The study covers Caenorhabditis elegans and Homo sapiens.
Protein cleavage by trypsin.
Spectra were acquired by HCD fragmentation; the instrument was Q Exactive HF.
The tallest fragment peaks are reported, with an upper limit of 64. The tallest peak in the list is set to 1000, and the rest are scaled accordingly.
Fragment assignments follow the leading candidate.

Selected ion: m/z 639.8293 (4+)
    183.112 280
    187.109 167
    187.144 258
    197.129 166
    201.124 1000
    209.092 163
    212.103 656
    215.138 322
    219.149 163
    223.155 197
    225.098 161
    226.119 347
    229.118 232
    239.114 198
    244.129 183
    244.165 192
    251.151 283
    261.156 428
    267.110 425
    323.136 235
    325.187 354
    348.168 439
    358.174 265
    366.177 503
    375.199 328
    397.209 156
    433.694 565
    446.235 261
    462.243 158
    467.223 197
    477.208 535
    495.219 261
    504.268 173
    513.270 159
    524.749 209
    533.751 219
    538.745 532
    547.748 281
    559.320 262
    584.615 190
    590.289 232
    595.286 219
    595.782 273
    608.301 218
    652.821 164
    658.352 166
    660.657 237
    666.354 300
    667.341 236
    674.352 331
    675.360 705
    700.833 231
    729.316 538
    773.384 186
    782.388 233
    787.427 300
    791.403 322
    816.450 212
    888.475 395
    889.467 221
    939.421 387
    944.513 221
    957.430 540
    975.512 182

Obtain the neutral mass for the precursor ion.
Applying (m/z − 1.00728) × 4 yields 2555.288 Da.

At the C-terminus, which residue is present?
Lysine, K.

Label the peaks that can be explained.
261.156 y2 +NK; 375.199 y3 +N; 446.235 y4 +A; 559.320 y5 +L; 674.352 y6 +D; 787.427 y7 +L; 888.475 y8 +T; 513.270 y9²⁺ +H; 675.360 y12²⁺ +PNL; 229.118 b2 +EV; 366.177 b3 +H; 495.219 b4 +E; 608.301 b5 +L; 348.168 b6²⁺ +S; 957.430 b8 +FD; 547.748 b9²⁺ +H; 652.821 b11²⁺ +LP; 244.129 y2-NH3; 358.174 y3-NH3; 504.268 y9-H2O²⁺; 666.354 y12-H2O²⁺; 477.208 b4-H2O; 590.289 b5-H2O; 939.421 b8-H2O; 538.745 b9-H2O²⁺; 595.286 b10-H2O²⁺; 700.833 b12-H2O²⁺; 201.124 a2; 467.223 a4; 187.144 internal-TL-CO; 197.129 internal-TL-H2O; 212.103 internal-PN; 215.138 internal-TL; 223.155 internal-HL-CO; 239.114 internal-HT; 251.151 internal-HL; 267.110 internal-HE; 325.187 internal-LPN; 462.243 internal-HLPN; 595.782 b10-H2O²⁺ iso1

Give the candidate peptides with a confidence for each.
EVHELSFDHLPNLHTLDLANNK
Certainty: high
Other possibilities: n/a

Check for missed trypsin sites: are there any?
There are none.

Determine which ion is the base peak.
Peak m/z 201.124 -> a2: the first 2 residues (EV), charge 1+, minus CO.

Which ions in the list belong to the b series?
b2, b3, b4, b5, b6, b8, b9 and b11.

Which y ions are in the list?
y2, y3, y4, y5, y6, y7, y8, y9 and y12.